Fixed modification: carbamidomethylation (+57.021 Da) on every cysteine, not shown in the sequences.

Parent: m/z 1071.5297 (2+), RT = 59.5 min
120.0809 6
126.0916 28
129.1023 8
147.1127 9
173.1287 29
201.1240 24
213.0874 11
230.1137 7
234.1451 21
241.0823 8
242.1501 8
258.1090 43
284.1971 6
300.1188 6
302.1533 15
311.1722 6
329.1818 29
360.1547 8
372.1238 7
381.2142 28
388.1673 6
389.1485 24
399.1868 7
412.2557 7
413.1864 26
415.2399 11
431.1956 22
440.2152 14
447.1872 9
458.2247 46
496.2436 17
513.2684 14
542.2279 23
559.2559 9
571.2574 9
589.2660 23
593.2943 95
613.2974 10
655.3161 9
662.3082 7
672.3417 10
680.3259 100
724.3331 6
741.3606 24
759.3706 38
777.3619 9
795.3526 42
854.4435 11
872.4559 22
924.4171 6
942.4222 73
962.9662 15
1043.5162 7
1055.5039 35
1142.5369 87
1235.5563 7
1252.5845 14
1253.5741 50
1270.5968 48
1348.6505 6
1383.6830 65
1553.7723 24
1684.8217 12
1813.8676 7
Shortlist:
1) SLQEMK[+42.0106]LQSLFDSPDFSK | high
Modifications: acetylation on K6 | Chemical formula: C95H148N22O32S | Monoisotopic mass: 2141.0351 Da | Precursor error: +4.6 ppm | Matched intensity: 88% | Bond coverage: 16 of 17 | Protein: Pigment epithelium-derived factor (SERPINF1, P36955) | Location: 328-345 | Protein's organism: Homo sapiens | Neutral mass: 2141.045 Da
Peak annotations:
Imm-F	120.0809
Imm-K(ac)-NH3	126.0916
y1-H2O	129.1023
y1	147.1127
a2	173.1287
b2	201.1240
internal PD	213.0874
internal QE-CO	230.1137
y2	234.1451
internal LQ	242.1501
internal QE	258.1090
internal K[+42.0106]L	284.1971
internal DSP	300.1188
internal MK[+42.0106]	302.1533
b3-H2O	311.1722
b3	329.1818
internal PDF	360.1547
y3	381.2142
internal QEM	389.1485
internal K[+42.0106]LQ	412.2557
internal EMK[+42.0106]-H2O	413.1864
internal MK[+42.0106]L	415.2399
internal EMK[+42.0106]	431.1956
b4-H2O	440.2152
internal FDSP	447.1872
b4	458.2247
y4	496.2436
internal QEMK[+42.0106]	559.2559
b5-H2O	571.2574
b5	589.2660
y5	593.2943
y6	680.3259
b6-H2O	741.3606
b6	759.3706
y7	795.3526
b7-H2O	854.4435
b7	872.4559
y8-H2O	924.4171
y8	942.4222
y9	1055.5039
y10	1142.5369
y11-H2O	1252.5845
y11-NH3	1253.5741
y11	1270.5968
y12	1383.6830
y14	1684.8217
y15	1813.8676

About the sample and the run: Sample: Homo sapiens. Protein digestion was performed with trypsin. The fragments were produced by HCD.